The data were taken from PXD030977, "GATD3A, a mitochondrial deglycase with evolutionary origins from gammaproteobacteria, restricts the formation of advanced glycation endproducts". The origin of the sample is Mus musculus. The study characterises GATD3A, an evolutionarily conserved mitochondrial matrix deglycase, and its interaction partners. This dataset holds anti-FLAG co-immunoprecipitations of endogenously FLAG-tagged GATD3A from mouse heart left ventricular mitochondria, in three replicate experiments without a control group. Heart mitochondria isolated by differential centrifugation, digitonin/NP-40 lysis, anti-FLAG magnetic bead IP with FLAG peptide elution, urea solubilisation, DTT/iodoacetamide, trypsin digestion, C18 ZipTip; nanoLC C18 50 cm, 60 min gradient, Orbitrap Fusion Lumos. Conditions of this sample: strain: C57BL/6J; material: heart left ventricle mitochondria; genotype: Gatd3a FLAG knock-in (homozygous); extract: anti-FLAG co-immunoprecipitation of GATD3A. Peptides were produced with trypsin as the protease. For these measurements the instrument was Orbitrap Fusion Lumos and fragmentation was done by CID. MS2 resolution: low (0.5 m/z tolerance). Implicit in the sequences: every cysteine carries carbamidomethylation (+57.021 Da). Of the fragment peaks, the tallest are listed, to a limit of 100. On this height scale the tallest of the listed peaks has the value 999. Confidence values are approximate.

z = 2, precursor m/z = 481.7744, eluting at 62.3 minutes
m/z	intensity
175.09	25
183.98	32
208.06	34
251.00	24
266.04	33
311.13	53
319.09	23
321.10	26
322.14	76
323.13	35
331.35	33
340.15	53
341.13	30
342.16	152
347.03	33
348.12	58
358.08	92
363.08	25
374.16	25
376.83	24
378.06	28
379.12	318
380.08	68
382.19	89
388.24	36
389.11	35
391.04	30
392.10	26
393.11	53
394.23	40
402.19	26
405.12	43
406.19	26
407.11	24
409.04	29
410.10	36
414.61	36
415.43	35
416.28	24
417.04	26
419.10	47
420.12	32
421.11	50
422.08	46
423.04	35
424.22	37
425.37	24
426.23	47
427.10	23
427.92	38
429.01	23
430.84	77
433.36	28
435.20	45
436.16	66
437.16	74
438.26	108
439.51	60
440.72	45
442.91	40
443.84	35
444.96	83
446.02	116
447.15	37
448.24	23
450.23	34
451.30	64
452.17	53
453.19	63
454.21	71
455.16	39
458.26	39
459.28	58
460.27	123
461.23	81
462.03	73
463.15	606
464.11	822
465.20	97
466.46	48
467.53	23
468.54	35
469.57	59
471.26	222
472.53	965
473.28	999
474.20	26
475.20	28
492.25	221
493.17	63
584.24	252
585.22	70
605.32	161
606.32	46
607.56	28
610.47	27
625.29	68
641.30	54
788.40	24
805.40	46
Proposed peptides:
1. [+43.0058]-NSLILGFR	0.80
2. another sequence or form	0.20
Measured neutral mass: 961.534 Da
Fragment annotation: {"p-H2O^2": 472.53, "y3": 379.12, "b5": 584.24, "b4": 471.26, "y4": 492.25, "y5": 605.32, "b3": 358.08, "y2": 322.14, "b4-NH3": 454.21, "b5 13C": 585.22, "y3 13C": 380.08, "b4-H2O": 453.19, "y4 13C": 493.17, "b6": 641.30, "b3-H2O": 340.15, "y5 13C": 606.32, "y7": 805.40, "y1": 175.09}